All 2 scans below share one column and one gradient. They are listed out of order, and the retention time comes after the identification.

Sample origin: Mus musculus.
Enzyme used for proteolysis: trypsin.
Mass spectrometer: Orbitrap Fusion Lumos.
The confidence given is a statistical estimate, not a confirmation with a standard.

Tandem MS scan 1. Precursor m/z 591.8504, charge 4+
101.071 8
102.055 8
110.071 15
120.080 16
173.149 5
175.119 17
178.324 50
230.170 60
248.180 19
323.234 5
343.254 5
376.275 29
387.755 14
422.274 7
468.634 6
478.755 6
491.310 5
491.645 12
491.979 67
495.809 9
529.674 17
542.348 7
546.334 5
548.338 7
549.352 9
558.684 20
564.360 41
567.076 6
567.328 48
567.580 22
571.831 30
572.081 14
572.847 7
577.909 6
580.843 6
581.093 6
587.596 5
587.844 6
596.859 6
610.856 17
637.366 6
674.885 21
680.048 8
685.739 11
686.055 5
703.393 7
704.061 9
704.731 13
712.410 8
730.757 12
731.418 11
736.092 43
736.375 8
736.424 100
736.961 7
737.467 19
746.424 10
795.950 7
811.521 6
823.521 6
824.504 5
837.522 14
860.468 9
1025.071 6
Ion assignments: 230.17 (whole tag), 674.89 (b8^2), 610.86 (b7^2), 175.12 (y1), 120.08 (F immonium), 387.76 (y4^2), 730.76 (b13^3), 731.42 (b9^2), 860.47 (b11^2), 495.81 (b5^2), 102.06 (E immonium), 101.07 (Q immonium), 572.85 (y7^2), 422.27 (b4^2), 795.95 (b10^2), 637.37 (y8^2), 587.84 (precursor-NH3^4 M+1), 587.60 (precursor-NH3^4), 323.23 (y3^2), 546.33 (b6^2)
Top candidate: (tmt)-GK(tmt)QAFTQ(deam)QIEELK(tmt)R
Match probability: 98%
Close rivals: nothing close
Eluted at 57.9 min

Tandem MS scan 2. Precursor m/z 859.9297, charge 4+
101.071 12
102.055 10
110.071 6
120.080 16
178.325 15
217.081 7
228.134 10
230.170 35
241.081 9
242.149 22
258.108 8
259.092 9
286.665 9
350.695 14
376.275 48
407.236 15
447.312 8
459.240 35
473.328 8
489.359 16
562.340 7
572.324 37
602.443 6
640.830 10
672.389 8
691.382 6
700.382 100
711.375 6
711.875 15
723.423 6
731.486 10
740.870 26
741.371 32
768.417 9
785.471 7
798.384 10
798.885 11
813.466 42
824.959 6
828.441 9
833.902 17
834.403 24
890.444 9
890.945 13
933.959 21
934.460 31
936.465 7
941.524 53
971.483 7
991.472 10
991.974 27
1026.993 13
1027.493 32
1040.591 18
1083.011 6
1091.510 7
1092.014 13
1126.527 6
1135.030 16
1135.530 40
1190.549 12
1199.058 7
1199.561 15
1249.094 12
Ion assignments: 700.38 (b4), 941.52 (b6), 376.28 (y1), 813.47 (b5), 1135.53 (y18^2 M+1), 572.32 (b3), 230.17 (whole tag), 459.24 (b2), 1027.49 (y16^2 M+1), 741.37 (y10^2 M+1), 934.46 (y14^2 M+1), 740.87 (y10^2), 834.40 (y12^2 M+1), 242.15 (internal LQ), 933.96 (y14^2), 1040.59 (b7), 833.90 (y12^2), 489.36 (y2), 1135.03 (y18^2), 1199.56 (y19^2 M+1), 1026.99 (y16^2), 1092.01 (y17^2 M+1), 890.95 (y13^2 M+1), 101.07 (Q immonium), 1190.55 (y19-NH3^2), 798.89 (y11^2 M+1), 731.49 (y4), 798.38 (y11^2), 991.47 (y15^2), 640.83 (y8^2), 228.13 (internal QV), 102.06 (E immonium), 890.44 (y13^2), 259.09 (internal EE), 241.08 (internal EE-H2O), 672.39 (a4), 258.11 (internal ADA), 1091.51 (y17^2), 785.47 (a5), 217.08 (internal SE), 1199.06 (y19^2), 602.44 (y3)
Top candidate: (tmt)-NDLQLQVQSEADSLADAEERC(mmts)DQ(deam)LIK(tmt)
Match probability: 99%
Close rivals: nothing close
Eluted at 82.0 min